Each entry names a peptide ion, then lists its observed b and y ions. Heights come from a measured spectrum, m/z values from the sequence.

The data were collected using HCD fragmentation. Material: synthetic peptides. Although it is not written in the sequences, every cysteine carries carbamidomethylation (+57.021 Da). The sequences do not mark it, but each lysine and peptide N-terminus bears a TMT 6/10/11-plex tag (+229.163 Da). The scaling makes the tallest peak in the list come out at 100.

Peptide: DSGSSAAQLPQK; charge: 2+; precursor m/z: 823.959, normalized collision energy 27
345.20,17 (b(1)+)
376.28,15 (y(1)+)
432.23,6 (b(2)+)
489.25,3 (b(3)+)
504.33,2 (y(2)+)
576.28,5 (b(4)+)
601.39,100 (y(3)+)
663.31,8 (b(5)+)
714.47,20 (y(4)+)
734.35,13 (b(6)+)
805.39,15 (b(7)+)
842.53,11 (y(5)+)
913.57,10 (y(6)+)
933.45,24 (b(8)+)
984.60,4 (y(7)+)
1046.53,51 (b(9)+)
1071.64,3 (y(8)+)
1215.69,2 (y(10)+)
1271.64,3 (b(11)+)
1302.72,6 (y(11)+)

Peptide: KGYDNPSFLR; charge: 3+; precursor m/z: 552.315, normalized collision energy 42
175.12,71 (y(1)+)
288.20,8 (y(2)+)
294.22,5 (b(1)++)
310.18,2 (y(5)++)
322.73,7 (b(2)++)
404.26,8 (b(3)++)
435.27,6 (y(3)+)
461.77,100 (b(4)++)
518.80,84 (b(5)++)
522.30,8 (y(4)+)
567.32,14 (b(6)++)
587.43,3 (b(1)+)
610.84,19 (b(7)++)
619.36,23 (y(5)+)
684.37,2 (b(8)++)
733.40,40 (y(6)+)
740.91,3 (b(9)++)
848.43,3 (y(7)+)
922.54,3 (b(4)+)
1011.49,1 (y(8)+)
1036.58,5 (b(5)+)
1068.51,8 (y(9)+)

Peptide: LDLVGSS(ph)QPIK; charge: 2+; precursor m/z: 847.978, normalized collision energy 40
343.25,18 (b(1)+)
376.28,72 (y(1)+)
458.28,100 (b(2)+)
489.36,8 (y(2)+)
571.37,43 (b(3)+)
586.41,48 (y(3)+)
670.43,28 (b(4)+)
714.47,6 (y(4)+)
727.46,19 (b(5)+)
814.49,6 (b(6)+)

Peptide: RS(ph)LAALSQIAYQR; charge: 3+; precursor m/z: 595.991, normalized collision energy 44
175.12,72 (y(1)+)
193.64,41 (b(1)++)
277.14,100 (b(2)++)
303.18,17 (y(2)+)
333.68,31 (b(3)++)
369.20,71 (b(4)++)
386.27,18 (b(1)+)
404.72,47 (b(5)++)
461.26,13 (b(6)++)
466.24,30 (y(3)+)
504.78,2 (b(7)++)
537.28,77 (y(4)+)
568.80,6 (b(8)++)
650.36,39 (y(5)+)
737.39,4 (b(4)+)
778.42,15 (y(6)+)
808.43,3 (b(5)+)
865.45,35 (y(7)+)
921.51,2 (b(6)+)
978.54,10 (y(8)+)
1049.57,10 (y(9)+)
1120.61,4 (y(10)+)
1233.69,3 (y(11)+)

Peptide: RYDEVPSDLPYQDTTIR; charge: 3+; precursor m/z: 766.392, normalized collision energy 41
175.12,24 (y(1)+)
193.64,4 (b(1)++)
288.20,5 (y(2)+)
332.68,100 (b(3)++)
367.20,1 (y(6)++)
386.27,7 (b(1)+)
389.25,5 (y(3)+)
397.21,55 (b(4)++)
446.74,13 (b(5)++)
490.30,54 (y(4)+)
495.27,8 (b(6)++)
497.25,2 (y(8)++)
538.78,8 (b(7)++)
549.33,3 (b(2)+)
596.30,85 (b(8)++)
605.33,18 (y(5)+)
652.84,5 (b(9)++)
664.36,47 (b(3)+)
701.36,2 (b(10)++)
733.38,33 (y(6)+)
793.40,54 (b(4)+)
892.47,24 (b(5)+)
896.45,42 (y(7)+)
993.50,84 (y(8)+)
1076.56,3 (b(7)+)
1106.58,20 (y(9)+)
1191.58,61 (b(8)+)
1221.61,4 (y(10)+)
1304.67,3 (b(9)+)
1308.64,6 (y(11)+)
1405.70,7 (y(12)+)

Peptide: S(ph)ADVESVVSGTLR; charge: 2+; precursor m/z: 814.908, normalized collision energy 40
175.12,100 (y(1)+)
288.20,15 (y(2)+)
389.25,4 (y(3)+)
397.17,22 (b(1)+)
446.27,11 (y(4)+)
533.30,23 (y(5)+)
583.23,17 (b(3)+)
632.37,17 (y(6)+)
682.30,8 (b(4)+)
811.34,6 (b(5)+)
818.47,41 (y(8)+)
947.52,19 (y(9)+)
1046.58,55 (y(10)+)
1161.61,16 (y(11)+)
1232.65,15 (y(12)+)